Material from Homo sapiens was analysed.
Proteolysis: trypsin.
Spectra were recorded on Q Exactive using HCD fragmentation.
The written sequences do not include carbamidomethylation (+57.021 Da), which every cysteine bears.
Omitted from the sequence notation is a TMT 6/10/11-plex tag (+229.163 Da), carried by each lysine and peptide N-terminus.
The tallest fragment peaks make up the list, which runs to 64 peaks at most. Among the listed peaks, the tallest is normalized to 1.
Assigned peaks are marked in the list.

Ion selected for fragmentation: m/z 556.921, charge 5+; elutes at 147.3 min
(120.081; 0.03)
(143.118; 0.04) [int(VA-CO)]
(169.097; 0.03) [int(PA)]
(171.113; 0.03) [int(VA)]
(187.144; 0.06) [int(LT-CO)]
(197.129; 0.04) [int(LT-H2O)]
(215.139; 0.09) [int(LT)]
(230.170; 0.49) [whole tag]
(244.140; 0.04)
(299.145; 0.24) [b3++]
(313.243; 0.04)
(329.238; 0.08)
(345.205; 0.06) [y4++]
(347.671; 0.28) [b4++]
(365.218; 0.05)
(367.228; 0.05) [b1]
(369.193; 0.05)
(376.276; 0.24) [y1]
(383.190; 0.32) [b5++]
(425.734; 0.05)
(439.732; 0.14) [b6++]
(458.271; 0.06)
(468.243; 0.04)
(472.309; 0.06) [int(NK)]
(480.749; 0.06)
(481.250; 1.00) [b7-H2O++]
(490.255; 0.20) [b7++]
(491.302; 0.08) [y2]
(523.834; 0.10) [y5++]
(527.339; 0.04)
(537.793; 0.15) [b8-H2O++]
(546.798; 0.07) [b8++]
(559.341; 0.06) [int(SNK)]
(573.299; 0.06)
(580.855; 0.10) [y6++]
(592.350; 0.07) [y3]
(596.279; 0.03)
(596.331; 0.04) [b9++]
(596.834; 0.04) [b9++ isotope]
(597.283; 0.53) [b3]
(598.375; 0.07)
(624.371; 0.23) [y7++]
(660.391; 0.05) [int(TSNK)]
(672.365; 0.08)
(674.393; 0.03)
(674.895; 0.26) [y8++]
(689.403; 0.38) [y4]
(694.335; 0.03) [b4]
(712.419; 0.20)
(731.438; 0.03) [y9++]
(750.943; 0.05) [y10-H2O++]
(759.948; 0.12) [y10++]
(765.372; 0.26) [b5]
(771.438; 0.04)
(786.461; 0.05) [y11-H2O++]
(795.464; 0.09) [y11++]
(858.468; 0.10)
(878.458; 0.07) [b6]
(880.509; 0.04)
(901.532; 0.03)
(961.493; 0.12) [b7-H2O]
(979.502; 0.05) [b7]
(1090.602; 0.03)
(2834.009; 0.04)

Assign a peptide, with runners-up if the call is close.
HDDPALTLVAGLTSNKPTDK
Confidence: 0.99